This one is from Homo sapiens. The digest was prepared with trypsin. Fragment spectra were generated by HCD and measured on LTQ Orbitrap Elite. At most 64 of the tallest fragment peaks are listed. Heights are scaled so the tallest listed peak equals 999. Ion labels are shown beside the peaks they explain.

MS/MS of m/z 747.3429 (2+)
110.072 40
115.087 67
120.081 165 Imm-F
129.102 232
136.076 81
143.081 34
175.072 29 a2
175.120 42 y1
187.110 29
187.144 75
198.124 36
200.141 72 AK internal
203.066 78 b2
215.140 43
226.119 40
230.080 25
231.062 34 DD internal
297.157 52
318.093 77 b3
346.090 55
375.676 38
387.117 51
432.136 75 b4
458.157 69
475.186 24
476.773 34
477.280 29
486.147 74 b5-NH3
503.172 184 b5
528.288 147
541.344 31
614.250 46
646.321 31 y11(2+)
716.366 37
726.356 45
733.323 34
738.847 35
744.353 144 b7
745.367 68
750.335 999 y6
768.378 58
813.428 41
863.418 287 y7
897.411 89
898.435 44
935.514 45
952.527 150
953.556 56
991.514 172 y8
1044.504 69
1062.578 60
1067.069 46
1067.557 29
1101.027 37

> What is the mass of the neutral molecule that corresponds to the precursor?
1492.671 Da, the result of (m/z minus 1.00728) times 2.

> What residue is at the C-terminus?
Arginine (R)

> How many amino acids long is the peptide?
Its length is 13 residues.

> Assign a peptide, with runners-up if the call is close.
SDDNAKLPC[+57.0215]FNGR [0.99]

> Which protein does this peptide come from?
Segment polarity protein dishevelled homolog DVL-3 (DVL3, Q92997), residues 61 to 73.